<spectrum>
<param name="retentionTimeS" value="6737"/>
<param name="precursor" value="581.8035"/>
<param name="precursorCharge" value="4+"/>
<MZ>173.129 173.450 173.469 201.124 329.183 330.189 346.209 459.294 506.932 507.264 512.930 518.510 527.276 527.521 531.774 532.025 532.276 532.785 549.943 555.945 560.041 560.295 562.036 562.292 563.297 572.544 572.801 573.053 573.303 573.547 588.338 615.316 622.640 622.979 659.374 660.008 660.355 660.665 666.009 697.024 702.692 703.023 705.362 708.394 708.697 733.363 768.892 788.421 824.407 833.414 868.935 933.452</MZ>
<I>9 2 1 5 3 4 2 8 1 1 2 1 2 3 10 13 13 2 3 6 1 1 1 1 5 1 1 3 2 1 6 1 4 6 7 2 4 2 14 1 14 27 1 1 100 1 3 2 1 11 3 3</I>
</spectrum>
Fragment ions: y_3 +QAK 346.209, y_4 +I 459.294, y_5 +E 588.338, y_6 +A 659.374, y_6^2 330.189, y_7 +E 788.421, y_17^3 666.009, y_18^3 +Q 708.697, y_18^4 531.774, y_19^4 +I 560.041, b_2 +SI 201.124, b_3 +Q 329.183, b_13^2 768.892, b_13^3 512.930, b_14^2 +E 833.414, b_14^3 555.945, b_15^2 +A 868.935, b_16^2 +E 933.452, b_16^3 622.640, b_18^3 +IQ 703.023, y_11-17^2 615.316, b_14-18^2 824.407, a_2 173.129, y_18^4+i 532.025, y_18^4+2i 532.276, y_19^4+i 560.295, b_16^3+i 622.979
Call: SIQEELQHLRQSSEAEIQAK
How sure: strong, 90%
Other possibilities: none
PTMs: none | Molecular formula: C97H162N30O36 | Calculated monoisotopic mass: 2323.1768 Da | Protein match: Plectin (Plec, Q9QXS1) | Organism: Mus musculus | Residues the ladder does not order: E4-S13, A19-K20

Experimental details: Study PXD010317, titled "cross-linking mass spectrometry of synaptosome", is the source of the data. Material from Mus musculus was analysed. Experimental condition: run type: fraction series; strain: C57BL/6; material: cerebellum; extract: synaptosome fraction; treatment: DSSO cross-linking; fraction: SCX fraction 19. The peptides come from proteins digested with trypsin. Run on LTQ Orbitrap Elite, fragmented with CID.